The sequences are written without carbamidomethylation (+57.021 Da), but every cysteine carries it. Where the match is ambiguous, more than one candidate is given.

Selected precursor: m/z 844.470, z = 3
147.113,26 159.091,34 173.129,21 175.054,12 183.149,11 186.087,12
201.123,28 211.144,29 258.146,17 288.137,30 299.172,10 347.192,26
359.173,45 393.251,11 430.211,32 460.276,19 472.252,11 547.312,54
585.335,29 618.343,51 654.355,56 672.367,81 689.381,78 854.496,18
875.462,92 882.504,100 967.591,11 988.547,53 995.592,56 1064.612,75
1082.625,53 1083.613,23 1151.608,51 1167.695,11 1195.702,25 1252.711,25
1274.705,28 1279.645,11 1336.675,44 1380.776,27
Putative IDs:
#1 RSDLLSPLLSLGQYLWAASLAEK (prob. 99%)
Chemical formula: C116H187N29O34
Theoretical neutral mass: 2530.3795 Da
Explained intensity: 85%
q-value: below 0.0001
Species: Homo sapiens
Stretches of unproven order: R1-L4, P7-L8, A21-E22
Assignments: y1 147.113, y3 347.192, y4 460.276, y5 547.312, y6 618.343, y7 689.381, y8 875.462, y9 988.547, y10 1151.608, y12 1336.675, b4 472.252, b5 585.335, b6 672.367, b8 882.504, b9 995.592, b10 1082.625, b11 1195.702, b12 1252.711, b13 1380.776, y2-H2O 258.146, b6-H2O 654.355, b10-H2O 1064.612, a9 967.591, LS-CO internal 173.129, PL-CO internal 183.149, GQ internal 186.087, LS internal 201.123, PL internal 211.144, LGQ internal 299.172, immonium W 159.091

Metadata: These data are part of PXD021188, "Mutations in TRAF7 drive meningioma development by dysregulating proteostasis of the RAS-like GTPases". The sample originates from Homo sapiens. Recorded for this sample: material: primary meningeal cells; extract: tryptic digest, total proteome. The sample was digested using trypsin. Data were collected on Q Exactive HF.